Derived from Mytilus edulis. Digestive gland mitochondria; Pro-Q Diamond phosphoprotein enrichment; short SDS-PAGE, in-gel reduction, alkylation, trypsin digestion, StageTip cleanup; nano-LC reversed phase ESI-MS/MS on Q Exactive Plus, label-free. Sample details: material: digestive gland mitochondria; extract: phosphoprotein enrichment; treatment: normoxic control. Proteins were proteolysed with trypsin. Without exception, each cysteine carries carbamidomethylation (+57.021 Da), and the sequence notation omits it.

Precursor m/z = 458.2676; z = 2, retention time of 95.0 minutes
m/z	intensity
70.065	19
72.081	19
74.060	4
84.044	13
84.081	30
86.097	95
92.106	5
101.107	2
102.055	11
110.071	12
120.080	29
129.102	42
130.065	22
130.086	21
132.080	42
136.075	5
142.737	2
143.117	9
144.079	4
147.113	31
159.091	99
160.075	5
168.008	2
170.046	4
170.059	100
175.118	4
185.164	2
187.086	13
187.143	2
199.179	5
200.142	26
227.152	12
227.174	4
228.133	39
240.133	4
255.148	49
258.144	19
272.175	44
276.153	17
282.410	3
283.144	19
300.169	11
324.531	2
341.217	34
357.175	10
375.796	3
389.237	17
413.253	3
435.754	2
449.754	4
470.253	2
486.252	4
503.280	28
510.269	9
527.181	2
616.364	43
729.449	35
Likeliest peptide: WLINLEK
Confidence: near certain
Formula: C44H70N10O11
Theoretical neutral mass: 914.5226 Da
Matched intensity: 61%
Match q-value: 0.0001
Taxon: Mytilus edulis
Observed mass: 914.521 Da
Annotation: 84.044 imm. E-H2O, 84.081 imm. K-NH3, 86.097 imm. L/I, 101.107 imm. K, 102.055 imm. E, 129.102 y1-H2O, 130.086 y1-NH3, 147.113 y1, 159.091 imm. W, 199.179 internal LI-CO, 227.174 internal LI, 228.133 internal IN, 258.144 y2-H2O, 272.175 a2, 276.153 y2, 300.169 b2, 341.217 internal LIN, 357.175 internal NLE, 389.237 y3, 413.253 b3, 449.754 parent-NH3++, 486.252 y4-NH3, 503.280 y4, 510.269 b4-NH3, 616.364 y5, 729.449 y6